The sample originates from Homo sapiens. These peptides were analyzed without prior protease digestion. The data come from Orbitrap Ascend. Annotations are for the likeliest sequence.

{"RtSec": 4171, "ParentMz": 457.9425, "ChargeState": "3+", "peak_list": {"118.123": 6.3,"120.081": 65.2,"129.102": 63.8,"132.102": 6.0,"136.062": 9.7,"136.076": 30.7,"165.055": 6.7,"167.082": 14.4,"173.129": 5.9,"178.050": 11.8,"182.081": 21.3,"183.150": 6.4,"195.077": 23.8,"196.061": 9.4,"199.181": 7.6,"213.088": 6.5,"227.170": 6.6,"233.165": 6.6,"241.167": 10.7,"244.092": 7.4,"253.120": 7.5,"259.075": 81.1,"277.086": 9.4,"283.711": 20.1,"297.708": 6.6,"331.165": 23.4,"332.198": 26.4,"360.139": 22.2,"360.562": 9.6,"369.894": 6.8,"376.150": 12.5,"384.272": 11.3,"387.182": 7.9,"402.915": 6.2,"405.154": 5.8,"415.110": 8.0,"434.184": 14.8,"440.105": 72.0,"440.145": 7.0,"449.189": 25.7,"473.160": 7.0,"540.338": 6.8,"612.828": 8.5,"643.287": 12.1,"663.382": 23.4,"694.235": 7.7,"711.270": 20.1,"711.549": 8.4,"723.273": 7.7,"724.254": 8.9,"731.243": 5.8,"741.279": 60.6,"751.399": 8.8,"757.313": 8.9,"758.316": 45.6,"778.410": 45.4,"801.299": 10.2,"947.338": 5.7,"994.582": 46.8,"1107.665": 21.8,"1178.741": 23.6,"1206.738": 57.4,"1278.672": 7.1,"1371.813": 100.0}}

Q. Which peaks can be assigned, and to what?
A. 663.382 y5, 332.198 y5 2+, 778.410 y6, 384.272 b3, 241.167 b4 2+, 297.708 b5 2+, 994.582 b8, 1107.665 b9, 1206.738 b10, 1178.741 a10, 1371.813 precursor, 120.081 immonium F

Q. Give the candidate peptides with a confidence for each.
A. RKVPLDERIVF (confidence 0.99)

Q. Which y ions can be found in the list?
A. y5 and y6.

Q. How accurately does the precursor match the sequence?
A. The computed m/z is 457.9417; the error is therefore +1.6 ppm.